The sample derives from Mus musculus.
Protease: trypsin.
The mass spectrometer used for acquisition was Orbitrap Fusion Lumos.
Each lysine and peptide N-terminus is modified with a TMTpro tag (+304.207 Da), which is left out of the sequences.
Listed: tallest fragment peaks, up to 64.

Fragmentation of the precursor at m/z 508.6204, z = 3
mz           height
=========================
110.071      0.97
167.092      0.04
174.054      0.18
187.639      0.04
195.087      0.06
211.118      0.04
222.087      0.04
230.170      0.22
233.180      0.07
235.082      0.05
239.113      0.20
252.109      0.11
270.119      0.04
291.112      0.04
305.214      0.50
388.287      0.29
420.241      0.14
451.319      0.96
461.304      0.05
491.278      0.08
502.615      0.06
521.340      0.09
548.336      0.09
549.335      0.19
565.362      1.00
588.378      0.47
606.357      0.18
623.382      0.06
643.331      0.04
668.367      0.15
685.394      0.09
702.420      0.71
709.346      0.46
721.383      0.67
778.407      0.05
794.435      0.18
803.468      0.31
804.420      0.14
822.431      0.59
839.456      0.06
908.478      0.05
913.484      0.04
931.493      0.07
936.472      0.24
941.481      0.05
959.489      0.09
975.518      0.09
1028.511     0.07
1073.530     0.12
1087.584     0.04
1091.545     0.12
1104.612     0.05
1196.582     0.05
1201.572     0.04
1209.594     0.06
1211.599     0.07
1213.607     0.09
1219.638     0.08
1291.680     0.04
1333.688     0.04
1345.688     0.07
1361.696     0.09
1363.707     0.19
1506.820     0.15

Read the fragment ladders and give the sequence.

The 3+ precursor at m/z 508.6204 corresponds to a neutral mass of 1522.839 Da.

y ions, from the C-terminus, starting at water plus a proton (19.018):
y1 451.319: +432.301 = K(+304.21)
y2 565.362: +114.043 = N
y3 702.420: +137.058 = H
y4 803.468: +101.048 = T
y6 975.518: +172.050 = perhaps D + G (order unknown)
Subtract the last y ion from the whole peptide (MH+): 548.33 = perhaps F + P, or L/I + M, after taking off the terminal +304.21 (order unknown)

In the b series, reading runs from the N-terminus and begins at a proton (1.007):
b2 549.335: +548.328 = perhaps F + P, or L/I + M, after taking off the terminal +304.21 (order unknown)
b3 606.357: +57.022 = G
b4 721.383: +115.026 = a gap consistent with D
b5 822.431: +101.048 = T
b6 959.489: +137.058 = H
b7 1073.530: +114.041 = N
MH+ - H2O - last b ion: 432.31 = K(+304.21)

Together the steps give [548.328]G[115.026]THNK, with each open stretch written as its mass.

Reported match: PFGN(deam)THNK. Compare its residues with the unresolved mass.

548.328: (tmtpro)-PF, 548.328 by calculation
115.026: N(deam), 115.027 by calculation
Its calculated mass is 1522.839 Da, and the precursor gives 1522.839.

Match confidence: 0.99
Assignments:
110.07,imm H
211.12,int. TH-CO
239.11,int. TH
252.11,int. HN
305.21,whole tag
451.32,y1+
502.62,p-H2O+++
521.34,a2+
548.34,y2-NH3+
549.34,b2+
565.36,y2+
606.36,b3+
685.39,y3-NH3+
702.42,y3+
721.38,b4+
794.44,a5+
803.47,y4+
804.42,b5-H2O+
822.43,b5+
931.49,a6+
941.48,b6-H2O+
959.49,b6+
975.52,y6+
1073.53,b7+